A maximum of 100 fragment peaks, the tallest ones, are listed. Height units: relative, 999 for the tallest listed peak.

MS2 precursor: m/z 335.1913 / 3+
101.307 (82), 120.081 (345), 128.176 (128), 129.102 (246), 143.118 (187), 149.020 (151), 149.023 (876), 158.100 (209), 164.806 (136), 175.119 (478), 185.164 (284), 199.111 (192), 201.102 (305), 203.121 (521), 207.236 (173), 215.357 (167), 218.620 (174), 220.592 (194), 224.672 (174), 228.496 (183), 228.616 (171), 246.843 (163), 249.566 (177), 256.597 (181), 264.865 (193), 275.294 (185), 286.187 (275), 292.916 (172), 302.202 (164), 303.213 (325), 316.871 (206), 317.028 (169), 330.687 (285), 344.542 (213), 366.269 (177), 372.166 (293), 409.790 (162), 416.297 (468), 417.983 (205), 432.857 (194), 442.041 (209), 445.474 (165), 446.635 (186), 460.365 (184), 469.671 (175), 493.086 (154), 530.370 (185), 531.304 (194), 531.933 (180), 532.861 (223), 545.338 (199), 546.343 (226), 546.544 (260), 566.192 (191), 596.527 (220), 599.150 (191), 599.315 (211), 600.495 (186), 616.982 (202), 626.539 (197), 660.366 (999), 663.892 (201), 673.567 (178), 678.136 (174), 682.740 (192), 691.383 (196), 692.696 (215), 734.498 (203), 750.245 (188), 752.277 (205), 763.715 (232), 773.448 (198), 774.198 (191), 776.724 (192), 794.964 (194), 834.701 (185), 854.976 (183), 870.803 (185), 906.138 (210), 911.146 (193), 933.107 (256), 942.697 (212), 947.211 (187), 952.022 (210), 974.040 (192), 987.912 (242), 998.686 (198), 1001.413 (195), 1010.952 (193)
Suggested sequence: MVLDEIKR, 0.99
Mods: none
Chemical formula: C43H78N12O13S
Theoretical neutral mass: 1002.5532 Da
Explained intensity: 19%
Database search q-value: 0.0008
Source protein: T-complex protein 1 subunit epsilon (CHLRE_03g156750v5, A8J7J2)
Taxon: Chlamydomonas reinhardtii
Ions assigned:
m/z 175.119: y1
m/z 303.213: y2
m/z 416.297: y3
m/z 545.338: y4
m/z 660.366: y5
m/z 330.687: y5²⁺
m/z 773.448: y6
m/z 286.187: y2-NH3
m/z 203.121: a2

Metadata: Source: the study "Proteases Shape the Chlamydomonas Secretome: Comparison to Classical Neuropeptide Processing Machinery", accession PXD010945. The analysed material came from Chlamydomonas reinhardtii. Sample conditions: material: soluble secretome of mating gametes; extract: SDS-PAGE gel slice, tryptic digest. Proteins were subjected to digestion with trypsin. Measurements were performed with Orbitrap Fusion as the instrument.